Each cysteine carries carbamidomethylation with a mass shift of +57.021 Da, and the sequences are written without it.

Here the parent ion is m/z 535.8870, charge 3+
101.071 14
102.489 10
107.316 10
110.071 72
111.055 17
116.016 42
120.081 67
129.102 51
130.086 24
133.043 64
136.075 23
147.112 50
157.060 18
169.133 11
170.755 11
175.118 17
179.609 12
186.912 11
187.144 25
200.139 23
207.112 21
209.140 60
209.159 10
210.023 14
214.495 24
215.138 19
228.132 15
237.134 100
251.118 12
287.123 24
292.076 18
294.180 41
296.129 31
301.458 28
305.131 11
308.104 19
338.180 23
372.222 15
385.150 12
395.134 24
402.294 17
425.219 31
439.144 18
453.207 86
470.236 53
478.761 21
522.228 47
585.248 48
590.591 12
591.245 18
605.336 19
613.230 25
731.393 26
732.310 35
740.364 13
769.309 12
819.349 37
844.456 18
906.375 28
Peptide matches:
1) HVTDCSSSFCMFK | 0.99
Modifications: only the fixed ones | Formula: C67H100N18O22S3 | Matched intensity: 56% | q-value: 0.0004 | Residues whose order the peaks leave open: H1-V2
Fragment ions:
101.071 14 ?
102.489 10 ?
107.316 10 ?
110.071 72 imm H
111.055 17 ?
116.016 42 ?
120.081 67 imm F
129.102 51 y1-H2O
130.086 24 y1-NH3
133.043 64 imm C(cam)
136.075 23 ?
147.112 50 y1
157.060 18 ?
169.133 11 ?
170.755 11 ?
175.118 17 ?
179.609 12 ?
186.912 11 ?
187.144 25 ?
200.139 23 ?
207.112 21 ?
209.140 60 a2
209.159 10 ?
210.023 14 ?
214.495 24 ?
215.138 19 ?
228.132 15 ?
237.134 100 b2
251.118 12 ?
287.123 24 ?
292.076 18 internal-CM
294.180 41 y2
296.129 31 ?
301.458 28 ?
305.131 11 ?
308.104 19 internal-FC
338.180 23 b3
372.222 15 ?
385.150 12 b7-H2O(2+)
395.134 24 internal-SFC
402.294 17 ?
425.219 31 y3
439.144 18 internal-FCM
453.207 86 b4
470.236 53 ?
478.761 21 ?
522.228 47 ?
585.248 48 y4
590.591 12 ?
591.245 18 ?
605.336 19 ?
613.230 25 b5
731.393 26 ?
732.310 35 y5
740.364 13 ?
769.309 12 ?
819.349 37 y6
844.456 18 ?
906.375 28 y7

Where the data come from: This sample is of Sus scrofa domesticus origin. Digested with trypsin. For these measurements the instrument was Q Exactive HF and fragmentation was done by HCD.